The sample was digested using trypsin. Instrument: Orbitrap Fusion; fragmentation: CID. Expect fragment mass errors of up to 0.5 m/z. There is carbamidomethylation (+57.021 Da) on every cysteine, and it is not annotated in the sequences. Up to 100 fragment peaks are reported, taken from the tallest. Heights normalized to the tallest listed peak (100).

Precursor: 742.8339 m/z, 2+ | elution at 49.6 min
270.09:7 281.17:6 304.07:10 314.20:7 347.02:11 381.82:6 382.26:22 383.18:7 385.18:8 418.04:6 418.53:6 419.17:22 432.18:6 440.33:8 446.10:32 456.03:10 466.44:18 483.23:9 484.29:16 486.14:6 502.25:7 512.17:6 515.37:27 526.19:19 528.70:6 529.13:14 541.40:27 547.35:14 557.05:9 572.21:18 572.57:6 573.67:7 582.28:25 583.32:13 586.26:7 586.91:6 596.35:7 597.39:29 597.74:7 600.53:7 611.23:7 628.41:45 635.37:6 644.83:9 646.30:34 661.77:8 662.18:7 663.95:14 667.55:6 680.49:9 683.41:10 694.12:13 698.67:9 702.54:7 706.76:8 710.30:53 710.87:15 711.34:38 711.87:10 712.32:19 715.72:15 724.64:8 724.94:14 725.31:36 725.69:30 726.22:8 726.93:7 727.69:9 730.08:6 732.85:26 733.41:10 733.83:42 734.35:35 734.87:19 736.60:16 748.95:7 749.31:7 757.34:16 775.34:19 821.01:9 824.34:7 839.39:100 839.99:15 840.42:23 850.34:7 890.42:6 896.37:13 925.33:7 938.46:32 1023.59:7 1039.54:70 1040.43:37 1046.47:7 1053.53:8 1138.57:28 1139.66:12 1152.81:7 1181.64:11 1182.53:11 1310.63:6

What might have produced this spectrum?
GAAM[Oxidation]VTVEQYDER
Conf.: secure

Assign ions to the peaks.
- y2, 304.07
- y3, 419.17
- y4, 582.28
- y5, 710.30
- y6, 839.39
- y7, 938.46
- y8, 1039.54
- y9, 1138.57
- b4, 347.02
- b5, 446.10
- b6, 547.35
- b7, 646.30
- b8, 775.34
- b11, 1181.64
- b12, 1310.63
- b7-H2O, 628.41
- b8-H2O, 757.34
- parent-H2O^2, 733.83
- y8+i, 1040.43
- y9+i, 1139.66

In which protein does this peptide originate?
Lysine decarboxylase (AB1Y20_019862, A0AB34JWA0), residues 221 to 233.

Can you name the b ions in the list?
b4, b5, b6, b7, b8, b11 and b12.

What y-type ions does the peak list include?
y2, y3, y4, y5, y6, y7, y8 and y9.